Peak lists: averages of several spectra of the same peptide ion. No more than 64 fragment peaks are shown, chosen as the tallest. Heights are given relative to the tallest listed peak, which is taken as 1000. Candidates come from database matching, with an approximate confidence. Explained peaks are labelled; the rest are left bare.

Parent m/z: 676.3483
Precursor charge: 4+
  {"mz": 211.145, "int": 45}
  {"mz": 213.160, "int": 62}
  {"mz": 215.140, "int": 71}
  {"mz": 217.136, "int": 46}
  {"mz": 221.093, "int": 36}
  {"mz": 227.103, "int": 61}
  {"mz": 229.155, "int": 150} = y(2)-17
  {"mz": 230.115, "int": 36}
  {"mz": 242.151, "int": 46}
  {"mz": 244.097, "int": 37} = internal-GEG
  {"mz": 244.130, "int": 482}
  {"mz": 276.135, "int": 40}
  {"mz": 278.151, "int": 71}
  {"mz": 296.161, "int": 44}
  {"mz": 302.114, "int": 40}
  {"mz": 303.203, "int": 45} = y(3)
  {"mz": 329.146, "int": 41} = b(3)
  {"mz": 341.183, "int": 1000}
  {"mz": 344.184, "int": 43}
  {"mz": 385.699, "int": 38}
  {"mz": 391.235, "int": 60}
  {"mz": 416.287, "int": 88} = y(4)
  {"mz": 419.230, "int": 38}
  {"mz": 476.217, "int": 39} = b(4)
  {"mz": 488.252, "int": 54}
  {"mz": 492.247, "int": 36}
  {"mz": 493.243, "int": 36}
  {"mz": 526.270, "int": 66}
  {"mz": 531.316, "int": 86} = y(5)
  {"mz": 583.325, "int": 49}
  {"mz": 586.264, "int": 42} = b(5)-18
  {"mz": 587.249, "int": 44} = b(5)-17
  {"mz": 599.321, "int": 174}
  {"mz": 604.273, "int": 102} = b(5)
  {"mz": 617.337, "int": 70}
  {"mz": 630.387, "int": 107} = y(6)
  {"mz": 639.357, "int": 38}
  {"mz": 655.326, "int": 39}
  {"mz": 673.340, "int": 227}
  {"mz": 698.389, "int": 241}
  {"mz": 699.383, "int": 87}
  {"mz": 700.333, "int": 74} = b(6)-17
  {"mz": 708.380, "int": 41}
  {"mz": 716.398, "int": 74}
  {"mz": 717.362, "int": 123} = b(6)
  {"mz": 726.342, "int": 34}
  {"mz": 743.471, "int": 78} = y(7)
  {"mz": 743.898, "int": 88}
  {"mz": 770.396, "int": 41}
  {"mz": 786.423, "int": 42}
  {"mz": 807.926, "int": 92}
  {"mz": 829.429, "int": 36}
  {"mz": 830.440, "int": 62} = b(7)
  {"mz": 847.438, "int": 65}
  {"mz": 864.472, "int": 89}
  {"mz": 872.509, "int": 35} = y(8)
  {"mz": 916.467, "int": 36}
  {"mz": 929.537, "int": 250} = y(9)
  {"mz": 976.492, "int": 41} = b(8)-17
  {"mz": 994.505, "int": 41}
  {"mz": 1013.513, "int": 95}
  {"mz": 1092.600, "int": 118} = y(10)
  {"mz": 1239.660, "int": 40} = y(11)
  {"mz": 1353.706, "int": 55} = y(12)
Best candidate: QAEFQILYGEGINFYGELVDLGVK (confident)
Theoretical neutral mass: 2701.3639 Da
Protein's organism: Escherichia coli

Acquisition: The sample was sourced from Escherichia coli. The peptide ions were fragmented by HCD.